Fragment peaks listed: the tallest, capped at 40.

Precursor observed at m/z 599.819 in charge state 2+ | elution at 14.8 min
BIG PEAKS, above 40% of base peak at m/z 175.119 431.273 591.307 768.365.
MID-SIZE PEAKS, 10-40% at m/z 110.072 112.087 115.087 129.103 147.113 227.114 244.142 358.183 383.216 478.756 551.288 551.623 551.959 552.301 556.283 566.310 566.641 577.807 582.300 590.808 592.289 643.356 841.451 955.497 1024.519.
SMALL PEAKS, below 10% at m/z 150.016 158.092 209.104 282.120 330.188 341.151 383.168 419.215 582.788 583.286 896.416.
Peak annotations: 112.087 imm. R-NH3, 158.092 y1-NH3, 175.119 y1, 227.114 b2-NH3, 244.142 b2, 330.188 a3, 358.183 b3, 431.273 y3, 556.283 b5, 590.808 prec-H2O^2, 591.307 prec-NH3^2, 643.356 y5, 768.365 b7, 841.451 y7, 896.416 b8, 955.497 y8, 1024.519 b9
Proposed sequence: SRNPTPDQKR
P(correct): 99%
Formula: C48H83N19O17
Theoretical neutral mass: 1197.6214 Da

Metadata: Sample from Homo sapiens. Sample details: material: cell line; strain: OVISE. Digestion: trypsin. Fragmentation was carried out by HCD.